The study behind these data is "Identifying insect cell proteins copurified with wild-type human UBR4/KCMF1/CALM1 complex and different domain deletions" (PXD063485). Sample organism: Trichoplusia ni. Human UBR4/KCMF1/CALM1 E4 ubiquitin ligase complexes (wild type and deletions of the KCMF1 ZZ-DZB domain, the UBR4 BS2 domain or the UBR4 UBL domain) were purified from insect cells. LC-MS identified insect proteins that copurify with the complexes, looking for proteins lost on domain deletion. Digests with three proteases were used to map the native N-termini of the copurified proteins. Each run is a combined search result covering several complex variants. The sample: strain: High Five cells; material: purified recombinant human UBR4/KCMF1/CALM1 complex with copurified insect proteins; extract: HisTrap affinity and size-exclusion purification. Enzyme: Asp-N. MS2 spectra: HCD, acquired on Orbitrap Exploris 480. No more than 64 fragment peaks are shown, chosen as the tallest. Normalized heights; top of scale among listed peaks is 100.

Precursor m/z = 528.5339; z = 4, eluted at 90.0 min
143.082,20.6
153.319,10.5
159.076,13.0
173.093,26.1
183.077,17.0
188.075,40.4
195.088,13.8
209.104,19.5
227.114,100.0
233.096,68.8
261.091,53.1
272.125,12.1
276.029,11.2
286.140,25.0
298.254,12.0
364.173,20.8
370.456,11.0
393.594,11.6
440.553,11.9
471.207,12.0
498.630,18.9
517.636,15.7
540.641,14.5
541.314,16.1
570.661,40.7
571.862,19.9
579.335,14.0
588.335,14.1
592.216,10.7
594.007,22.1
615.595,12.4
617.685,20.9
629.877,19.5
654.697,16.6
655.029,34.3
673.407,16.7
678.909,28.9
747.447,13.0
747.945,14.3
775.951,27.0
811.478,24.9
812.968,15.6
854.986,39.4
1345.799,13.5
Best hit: MEAASAGHVDIVRLLIAHHA 99%
Mods: none | Intensity explained: 56% | Cleavages seen: 10 of 19 | Organism: Trichoplusia ni | Observed mass: 2110.106 Da | Cleavage: one end was not made by the enzyme
Labelled peaks:
m/z 143.082: internal AA
m/z 159.076: internal AS
m/z 195.088: internal GH
m/z 209.104: y2-H2O
m/z 227.114: y2
m/z 233.096: a2
m/z 261.091: b2
m/z 272.125: internal EAA
m/z 364.173: y3
m/z 498.630: y13³⁺
m/z 517.636: y14³⁺
m/z 541.314: y15³⁺
m/z 571.862: y10²⁺
m/z 594.007: y17³⁺
m/z 617.685: y18³⁺
m/z 678.909: y12²⁺
m/z 747.447: y13²⁺
m/z 747.945: y13²⁺ 13C
m/z 775.951: y14²⁺
m/z 854.986: y16²⁺